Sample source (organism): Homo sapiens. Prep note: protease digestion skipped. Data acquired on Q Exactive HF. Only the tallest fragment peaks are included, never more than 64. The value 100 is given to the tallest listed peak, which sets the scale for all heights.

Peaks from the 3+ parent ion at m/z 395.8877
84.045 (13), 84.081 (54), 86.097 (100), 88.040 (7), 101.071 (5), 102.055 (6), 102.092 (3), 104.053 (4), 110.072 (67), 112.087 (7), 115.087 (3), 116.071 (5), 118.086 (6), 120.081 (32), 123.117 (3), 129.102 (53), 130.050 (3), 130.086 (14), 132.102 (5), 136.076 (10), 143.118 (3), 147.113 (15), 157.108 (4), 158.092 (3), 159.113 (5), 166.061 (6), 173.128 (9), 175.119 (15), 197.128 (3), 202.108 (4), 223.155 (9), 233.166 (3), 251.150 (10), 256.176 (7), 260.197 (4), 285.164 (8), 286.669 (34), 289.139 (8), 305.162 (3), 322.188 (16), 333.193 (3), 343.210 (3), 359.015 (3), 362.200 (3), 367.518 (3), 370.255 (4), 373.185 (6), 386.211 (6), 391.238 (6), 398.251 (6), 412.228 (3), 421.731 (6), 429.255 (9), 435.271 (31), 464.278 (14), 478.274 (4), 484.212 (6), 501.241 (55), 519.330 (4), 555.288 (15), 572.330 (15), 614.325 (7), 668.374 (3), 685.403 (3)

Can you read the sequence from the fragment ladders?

The neutral mass of the precursor (m/z 395.8877, 3+) is 1184.641 Da.

y series, C-terminal residue first, counted from water plus a proton (19.018):
y1 175.119: +156.101 = R
y2 322.188: +147.069 = F
y3 435.271: +113.083 = L/I
y4 572.330: +137.059 = H
From the last y ion up to MH+: 613.32 = a gap (residues unknown)

From the N-terminus, the b series, with one proton (1.007) as its origin:
b ion 386.211: +385.204 = a gap (residues unknown)
b ion 501.241: +115.030 = D
b ion 614.325: +113.084 = L/I

Together the steps give <385.204>DLHLFR, with each open stretch written as its mass. L is written for L/I.

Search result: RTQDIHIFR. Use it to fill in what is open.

- RTQ: calculated 385.207, observed 385.204
Whole peptide: calculated 1184.641 Da, measured 1184.641.

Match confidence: 99%
Fragment ions:
175.119  y_1
322.188  y_2
435.271  y_3
572.330  y_4
286.669  y_4^2+
343.210  y_5^2+
386.211  b_3
501.241  b_4
614.325  b_5
157.108  y_1-18
158.092  y_1-17
305.162  y_2-17
484.212  b_4-17
223.155  internal IH-28
251.150  internal IH
84.045  imm. Q-17
86.097  imm. L/I
88.040  imm. D
101.071  imm. Q
110.072  imm. H
112.087  imm. R-17
120.081  imm. F